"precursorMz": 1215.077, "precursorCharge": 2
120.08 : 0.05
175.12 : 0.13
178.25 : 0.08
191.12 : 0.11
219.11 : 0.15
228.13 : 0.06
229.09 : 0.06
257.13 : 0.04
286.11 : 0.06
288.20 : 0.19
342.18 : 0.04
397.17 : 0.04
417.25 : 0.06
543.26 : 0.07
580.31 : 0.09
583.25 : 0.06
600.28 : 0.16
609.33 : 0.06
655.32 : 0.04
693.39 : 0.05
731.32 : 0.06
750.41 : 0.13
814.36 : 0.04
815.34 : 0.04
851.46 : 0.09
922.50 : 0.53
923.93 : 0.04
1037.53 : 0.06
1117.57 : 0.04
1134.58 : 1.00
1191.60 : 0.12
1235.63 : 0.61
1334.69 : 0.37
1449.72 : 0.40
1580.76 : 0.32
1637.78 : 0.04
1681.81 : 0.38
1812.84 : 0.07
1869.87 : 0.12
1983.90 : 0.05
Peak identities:
120.08 immonium F
175.12 y1+
191.12 a2+
219.11 b2+
228.13 internal-LN
229.09 internal-NN
286.11 internal-NNG
288.20 y2+
342.18 internal-LNN
417.25 y3+
543.26 b5-NH3+
580.31 y4+
600.28 b6-NH3+
693.39 y5+
731.32 b7-NH3+
750.41 y6+
851.46 y7+
922.50 y8+
1037.53 y9+
1134.58 y10+
1235.63 y11+
1334.69 y12+
1449.72 y13+
1580.76 y14+
1681.81 y15+
1812.84 y16+
1869.87 y17+
1983.90 y18+
Sequence: AFLNNGMTMDVTPDATGLYELR (high, 99%)
Chemical formula: C105H165N27O35S2
Calculated mass: 2428.1403 Da
Share of listed intensity explained: 89%
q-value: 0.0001
Measured neutral mass: 2428.139 Da

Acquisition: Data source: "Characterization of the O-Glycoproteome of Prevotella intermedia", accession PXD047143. Sample source (organism): Prevotella intermedia ATCC 25611 = DSM 20706. Sample details: strain: ATCC 25611. Digestion of the proteins employed trypsin. Instrument | Orbitrap Fusion Lumos.